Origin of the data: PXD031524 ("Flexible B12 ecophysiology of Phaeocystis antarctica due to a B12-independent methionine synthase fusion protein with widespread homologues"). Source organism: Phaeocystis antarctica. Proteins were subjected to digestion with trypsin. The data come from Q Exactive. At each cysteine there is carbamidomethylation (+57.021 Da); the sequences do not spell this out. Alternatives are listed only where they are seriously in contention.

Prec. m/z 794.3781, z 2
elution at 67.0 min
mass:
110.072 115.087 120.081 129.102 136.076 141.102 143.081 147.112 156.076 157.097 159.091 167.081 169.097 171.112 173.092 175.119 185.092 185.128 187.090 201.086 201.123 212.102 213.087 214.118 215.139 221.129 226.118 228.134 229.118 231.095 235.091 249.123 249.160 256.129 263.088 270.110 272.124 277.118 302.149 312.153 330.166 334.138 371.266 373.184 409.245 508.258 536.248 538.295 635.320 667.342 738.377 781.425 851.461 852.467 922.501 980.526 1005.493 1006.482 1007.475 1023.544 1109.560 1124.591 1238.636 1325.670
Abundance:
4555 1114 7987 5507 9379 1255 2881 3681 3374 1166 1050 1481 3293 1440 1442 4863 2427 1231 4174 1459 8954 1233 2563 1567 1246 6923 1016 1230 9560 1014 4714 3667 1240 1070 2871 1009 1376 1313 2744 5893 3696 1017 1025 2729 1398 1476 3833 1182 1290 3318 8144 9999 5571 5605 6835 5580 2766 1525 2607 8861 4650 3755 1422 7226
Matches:
1) MMSNTTAIAELYSR | confident
Modified residues: none
Theoretical neutral mass: 1586.7433 Da
Error: -1.0 ppm
Bonds covered: 10 of 13
Protein match: Tubulin/FtsZ 2-layer sandwich domain-containing protein (PANT1444_LOCUS2142, A0A7S0HDG0)
Observed mass: 1586.742 Da
Specificity: one end was not made by the enzyme
Residues whose order the peaks leave open: L11-S13
Annotated peaks: 136.076 is imm Y | 175.119 is y1 | 235.091 is a2 | 263.088 is b2 | 538.295 is y4 | 667.342 is y5 | 738.377 is y6 | 851.461 is y7 | 852.467 is y7 M+1 | 922.501 is y8 | 1023.544 is y9 | 1124.591 is y10 | 1238.636 is y11 | 1325.670 is y12